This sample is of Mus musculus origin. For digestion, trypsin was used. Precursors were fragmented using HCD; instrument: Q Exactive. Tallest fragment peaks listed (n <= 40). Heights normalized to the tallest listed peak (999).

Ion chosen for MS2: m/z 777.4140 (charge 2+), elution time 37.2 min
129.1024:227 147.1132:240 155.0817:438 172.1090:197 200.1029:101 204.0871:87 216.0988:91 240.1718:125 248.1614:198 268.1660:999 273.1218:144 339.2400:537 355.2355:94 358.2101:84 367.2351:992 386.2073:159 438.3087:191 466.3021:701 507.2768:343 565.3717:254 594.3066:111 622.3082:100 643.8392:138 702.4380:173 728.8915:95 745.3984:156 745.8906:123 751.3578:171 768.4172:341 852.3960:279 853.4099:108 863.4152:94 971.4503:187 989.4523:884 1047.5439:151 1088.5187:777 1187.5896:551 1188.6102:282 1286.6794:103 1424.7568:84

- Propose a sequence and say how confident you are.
  PGLVVVHTEDGTTTK
Chance of being right: 99%
Alternative assignments: none in contention

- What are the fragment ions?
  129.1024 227 y1-H2O
147.1132 240 y1
155.0817 438 b2
172.1090 197 none
200.1029 101 none
204.0871 87 none
216.0988 91 none
240.1718 125 a3
248.1614 198 y2
268.1660 999 b3
273.1218 144 none
339.2400 537 a4
355.2355 94 none
358.2101 84 none
367.2351 992 b4
386.2073 159 none
438.3087 191 a5
466.3021 701 b5
507.2768 343 y5
565.3717 254 b6
594.3066 111 y11++
622.3082 100 y6
643.8392 138 y12++
702.4380 173 b7
728.8915 95 y14++
745.3984 156 none
745.8906 123 none
751.3578 171 y7
768.4172 341 parent-H2O++
852.3960 279 y8
853.4099 108 none
863.4152 94 none
971.4503 187 y9-H2O
989.4523 884 y9
1047.5439 151 b10
1088.5187 777 y10
1187.5896 551 y11
1188.6102 282 none
1286.6794 103 y12
1424.7568 84 none

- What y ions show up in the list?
  y1, y2, y5, y6, y7, y8, y9, y10, y11, y12 and y14.

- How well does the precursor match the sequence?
  Using the theoretical m/z of 777.4121, one obtains an error of +2.4 ppm.